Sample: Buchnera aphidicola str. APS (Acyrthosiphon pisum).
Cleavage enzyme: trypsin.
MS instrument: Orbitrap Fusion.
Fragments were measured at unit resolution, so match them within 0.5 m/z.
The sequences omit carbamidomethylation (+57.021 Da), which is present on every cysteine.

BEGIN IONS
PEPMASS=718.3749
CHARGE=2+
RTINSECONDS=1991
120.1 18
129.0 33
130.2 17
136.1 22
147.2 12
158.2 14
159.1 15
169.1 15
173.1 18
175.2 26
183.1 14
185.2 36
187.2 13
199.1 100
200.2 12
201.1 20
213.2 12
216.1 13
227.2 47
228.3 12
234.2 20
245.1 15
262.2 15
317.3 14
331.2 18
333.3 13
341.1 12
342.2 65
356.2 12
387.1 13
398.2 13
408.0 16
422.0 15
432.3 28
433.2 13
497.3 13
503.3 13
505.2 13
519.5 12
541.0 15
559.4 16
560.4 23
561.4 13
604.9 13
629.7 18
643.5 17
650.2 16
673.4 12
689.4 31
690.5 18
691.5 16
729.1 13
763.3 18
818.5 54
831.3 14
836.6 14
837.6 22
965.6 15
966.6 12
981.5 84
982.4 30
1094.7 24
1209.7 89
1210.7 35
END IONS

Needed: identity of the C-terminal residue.
R = arginine.

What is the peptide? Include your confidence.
{"IIDLYEEQGISR": "almost certain"}

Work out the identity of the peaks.
136.1 Y immonium, 158.2 y1-NH3, 175.2 y1, 199.1 a2, 227.2 b2, 245.1 y2-NH3, 262.2 y2, 342.2 b3, 432.3 y4, 560.4 y5, 689.4 y6, 818.5 y7, 981.5 y8, 982.4 y8 isotope, 1094.7 y9, 1209.7 y10, 1210.7 y10 isotope

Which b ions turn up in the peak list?
b2 and b3.

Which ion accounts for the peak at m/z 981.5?
m/z 981.5 is assigned as y8, that is, the last 8 residues (YEEQGISR), charge 1+.

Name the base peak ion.
The ion observed at m/z 199.1 is a2. It represents the first 2 residues (II), charge 1+, minus CO.